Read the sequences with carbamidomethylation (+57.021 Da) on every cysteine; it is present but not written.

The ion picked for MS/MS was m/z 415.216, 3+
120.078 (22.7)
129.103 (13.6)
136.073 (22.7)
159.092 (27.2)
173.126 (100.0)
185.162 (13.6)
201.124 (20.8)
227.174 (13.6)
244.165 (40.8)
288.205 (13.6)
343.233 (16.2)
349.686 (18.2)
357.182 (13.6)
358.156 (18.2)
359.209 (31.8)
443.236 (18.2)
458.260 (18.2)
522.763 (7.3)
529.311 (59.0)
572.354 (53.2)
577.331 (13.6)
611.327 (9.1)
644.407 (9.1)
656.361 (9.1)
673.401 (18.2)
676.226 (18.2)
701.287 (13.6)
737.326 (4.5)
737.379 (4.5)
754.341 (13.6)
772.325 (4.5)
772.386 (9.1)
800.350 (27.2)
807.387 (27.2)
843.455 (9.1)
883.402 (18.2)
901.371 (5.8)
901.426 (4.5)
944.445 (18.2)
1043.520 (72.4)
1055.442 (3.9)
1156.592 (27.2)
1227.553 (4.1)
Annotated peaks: 244.165 is y2; 343.233 is y3; 577.331 is y5; 807.387 is y7; 944.445 is y8; 1043.520 is y9; 1156.592 is y10; 201.124 is b2; 754.341 is b7; 129.103 is y1-H2O; 883.402 is b8-H2O; 173.126 is a2; 120.078 is imm F
Ranked matches:
#1 SLVHDDSFVPK 99%
Calculated monoisotopic mass: 1242.6245 Da
Intensity explained: 46%
Cleavages seen: 8 of 10
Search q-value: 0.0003
Precursor neutral mass: 1242.626 Da

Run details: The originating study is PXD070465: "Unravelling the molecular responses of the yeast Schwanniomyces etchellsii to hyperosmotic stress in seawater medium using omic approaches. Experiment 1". Proteolysis was carried out with trypsin. Run on TripleTOF 6600+.